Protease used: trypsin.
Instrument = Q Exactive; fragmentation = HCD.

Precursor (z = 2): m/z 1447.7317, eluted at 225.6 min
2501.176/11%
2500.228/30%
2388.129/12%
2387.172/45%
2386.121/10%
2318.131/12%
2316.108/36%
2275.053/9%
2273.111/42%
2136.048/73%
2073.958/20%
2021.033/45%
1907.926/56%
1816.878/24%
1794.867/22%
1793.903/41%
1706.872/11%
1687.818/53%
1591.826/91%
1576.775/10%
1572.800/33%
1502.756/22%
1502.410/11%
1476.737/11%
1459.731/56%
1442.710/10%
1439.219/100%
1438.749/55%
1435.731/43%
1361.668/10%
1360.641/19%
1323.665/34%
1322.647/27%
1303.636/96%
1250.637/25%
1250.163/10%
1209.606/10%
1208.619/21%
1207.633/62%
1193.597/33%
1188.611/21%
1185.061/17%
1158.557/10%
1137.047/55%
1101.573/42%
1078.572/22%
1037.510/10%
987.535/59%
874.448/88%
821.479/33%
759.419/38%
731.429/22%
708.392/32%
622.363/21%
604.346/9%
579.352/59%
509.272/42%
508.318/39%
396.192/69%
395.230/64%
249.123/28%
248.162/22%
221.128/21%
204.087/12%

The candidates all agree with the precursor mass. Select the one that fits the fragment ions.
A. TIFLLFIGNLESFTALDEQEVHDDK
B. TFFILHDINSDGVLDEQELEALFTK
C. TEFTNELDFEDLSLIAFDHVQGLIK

The answer is B. Number of matched b and y ions: 0 for A, 42 for B and 1 for C.

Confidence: 99%
Peak labels: 221.128 (a2+) | 248.162 (y2+) | 249.123 (b2+) | 395.230 (y3+) | 396.192 (b3+) | 508.318 (y4+) | 509.272 (b4+) | 579.352 (y5+) | 604.346 (b5-H2O+) | 622.363 (b5+) | 708.392 (y6+) | 731.429 (a6+) | 759.419 (b6+) | 821.479 (y7+) | 874.448 (b7+) | 987.535 (b8+) | 1037.510 (b18++) | 1078.572 (y9+) | 1101.573 (b9+) | 1137.047 (y20++) | 1158.557 (b20++) | 1185.061 (b21-H2O++) | 1188.611 (b10+) | 1193.597 (y21++) | 1207.633 (y10+) | 1250.637 (b22++) | 1303.636 (b11+) | 1322.647 (y11+) | 1323.665 (y23++) | 1360.641 (b12+) | 1435.731 (y12+) | 1438.749 (prec-H2O++) | 1439.219 (prec-NH3++) | 1442.710 (b13-NH3+) | 1459.731 (b13+) | 1572.800 (b14+) | 1591.826 (y14+) | 1687.818 (b15+) | 1706.872 (y15+) | 1793.903 (y16+) | 1816.878 (b16+) | 1907.926 (y17+) | 2021.033 (y18+) | 2073.958 (b18+) | 2136.048 (y19+) | 2273.111 (y20+) | 2316.108 (b20+) | 2387.172 (b21+) | 2500.228 (b22+)